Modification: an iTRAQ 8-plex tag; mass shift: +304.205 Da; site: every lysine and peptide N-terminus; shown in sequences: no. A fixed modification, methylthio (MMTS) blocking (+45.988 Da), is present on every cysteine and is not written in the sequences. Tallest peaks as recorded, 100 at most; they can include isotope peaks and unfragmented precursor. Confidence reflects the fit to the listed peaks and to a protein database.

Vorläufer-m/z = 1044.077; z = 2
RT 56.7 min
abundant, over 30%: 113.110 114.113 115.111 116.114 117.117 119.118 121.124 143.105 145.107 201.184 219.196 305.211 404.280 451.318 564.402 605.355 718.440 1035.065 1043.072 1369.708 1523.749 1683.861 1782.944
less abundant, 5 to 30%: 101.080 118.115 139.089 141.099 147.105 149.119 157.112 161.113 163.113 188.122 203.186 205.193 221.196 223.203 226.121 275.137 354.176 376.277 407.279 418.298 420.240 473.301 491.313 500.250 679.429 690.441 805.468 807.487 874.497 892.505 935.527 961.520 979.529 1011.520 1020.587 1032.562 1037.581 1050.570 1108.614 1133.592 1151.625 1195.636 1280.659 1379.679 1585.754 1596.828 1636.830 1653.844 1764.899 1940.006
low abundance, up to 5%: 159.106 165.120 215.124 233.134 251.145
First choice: VSNISSSATEQDLK
Probability: 0.99
Next best: none close
Modifications: only the fixed ones; Formula: C74[13C]14H151N23[15N]2O32; Cleavages seen: 13 of 13; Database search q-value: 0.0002; Order not shown by the fragments: none
Marked peaks:
| m/z | ion |
|---|---|
| 114.113 | tag reporter |
| 404.280 | b1 |
| 116.114 | tag reporter |
| 117.117 | tag reporter |
| 115.111 | tag reporter |
| 451.318 | y1 |
| 1035.065 | parent-H2O^2+ |
| 119.118 | tag reporter |
| 564.402 | y2 |
| 605.355 | b3 |
| 718.440 | b4 |
| 1683.861 | y13 |
| 1523.749 | b12 |
| 113.110 | tag reporter |
| 1369.708 | y10 |
| 305.211 | whole tag |
| 805.468 | b5 |
| 491.313 | b2 |
| 1280.659 | b10 |
| 1636.830 | b13 |
| 118.115 | tag reporter |
| 1050.570 | b8 |
| 979.529 | b7 |
| 1037.581 | y6 |
| 679.429 | y3 |
| 1151.625 | b9 |
| 892.505 | b6 |
| 690.441 | a4 |
| 1596.828 | y12 |
| 807.487 | y4 |
| 1195.636 | y8 |
| 1032.562 | b8-H2O |
| 1108.614 | y7 |
| 874.497 | b6-H2O |
| 473.301 | b2-H2O |
| 961.520 | b7-H2O |

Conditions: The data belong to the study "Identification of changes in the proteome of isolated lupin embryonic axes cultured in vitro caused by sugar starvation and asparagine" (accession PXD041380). Species in the dataset: Lupinus albus and Lupinus mutabilis. The sample: material: embryonic axes; time: 96 h in vitro culture; medium: Heller medium. Digestion was done with trypsin. Note that the instrument was Q Exactive.